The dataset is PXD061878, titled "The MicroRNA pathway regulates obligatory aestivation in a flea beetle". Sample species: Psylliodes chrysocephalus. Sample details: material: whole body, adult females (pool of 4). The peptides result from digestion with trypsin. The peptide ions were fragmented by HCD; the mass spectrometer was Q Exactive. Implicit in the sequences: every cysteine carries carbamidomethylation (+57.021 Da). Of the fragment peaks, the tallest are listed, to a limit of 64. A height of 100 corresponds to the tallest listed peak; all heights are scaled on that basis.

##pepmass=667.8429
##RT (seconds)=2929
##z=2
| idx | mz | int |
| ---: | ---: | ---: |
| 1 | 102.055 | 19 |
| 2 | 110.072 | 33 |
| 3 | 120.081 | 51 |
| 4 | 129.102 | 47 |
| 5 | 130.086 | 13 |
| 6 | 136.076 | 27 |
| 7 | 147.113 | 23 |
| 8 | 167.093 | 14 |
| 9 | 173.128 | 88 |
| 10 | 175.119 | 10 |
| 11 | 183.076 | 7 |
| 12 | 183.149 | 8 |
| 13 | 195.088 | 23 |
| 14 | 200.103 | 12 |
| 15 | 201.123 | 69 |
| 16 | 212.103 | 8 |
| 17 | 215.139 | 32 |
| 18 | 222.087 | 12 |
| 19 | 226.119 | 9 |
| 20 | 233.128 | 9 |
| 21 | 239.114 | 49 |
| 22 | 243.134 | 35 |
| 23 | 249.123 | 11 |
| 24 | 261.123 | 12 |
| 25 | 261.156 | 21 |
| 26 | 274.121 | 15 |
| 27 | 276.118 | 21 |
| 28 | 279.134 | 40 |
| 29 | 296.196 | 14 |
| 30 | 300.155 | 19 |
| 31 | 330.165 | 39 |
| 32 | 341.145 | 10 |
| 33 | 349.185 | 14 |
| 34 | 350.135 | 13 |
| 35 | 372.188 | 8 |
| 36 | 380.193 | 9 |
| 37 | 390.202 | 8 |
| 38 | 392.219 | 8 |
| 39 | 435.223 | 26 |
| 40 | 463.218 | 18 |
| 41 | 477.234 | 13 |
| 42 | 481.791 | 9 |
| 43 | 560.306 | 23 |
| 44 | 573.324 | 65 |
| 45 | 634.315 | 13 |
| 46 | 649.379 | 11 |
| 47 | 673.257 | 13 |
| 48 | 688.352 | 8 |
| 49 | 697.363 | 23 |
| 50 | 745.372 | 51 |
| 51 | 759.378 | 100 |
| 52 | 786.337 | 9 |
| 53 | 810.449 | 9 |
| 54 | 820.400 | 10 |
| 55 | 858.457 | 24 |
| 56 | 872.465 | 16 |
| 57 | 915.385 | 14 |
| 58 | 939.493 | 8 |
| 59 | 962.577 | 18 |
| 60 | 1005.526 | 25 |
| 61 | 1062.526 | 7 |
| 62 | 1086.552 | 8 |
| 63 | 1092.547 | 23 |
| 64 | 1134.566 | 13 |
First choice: SLEFLGDPETVK
Est. probability: 0.99
PTMs: none; Elemental formula: C60H95N13O21; Mass error: -4.0 ppm; Explained intensity: 39%; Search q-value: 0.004; Protein match: Phosphoglycerate mutase (PSYICH_LOCUS4495, A0A9P0CMQ4); Taxon: Psylliodes chrysocephalus; Measured neutral mass: 1333.671 Da
Ion assignments: 102.055 imm E, 120.081 imm F, 129.102 y1-18, 130.086 y1-17, 147.113 y1, 173.128 a2, 201.123 b2, 330.165 b3, 390.202 internal LEF, 477.234 b4, 573.324 y5, 688.352 y6, 745.372 y7, 858.457 y8, 1005.526 y9, 1134.566 y10
Likely interfering peptide: THGDFDLEFEIHGLENK, charge 3, m/z 667.65; its peaks: 239.114 b2, 261.156 y2, 560.306 y5, 673.257 b6, 697.363 y6, 786.337 b7, 810.449 y7, 915.385 b8, 939.493 y8, 1086.552 y9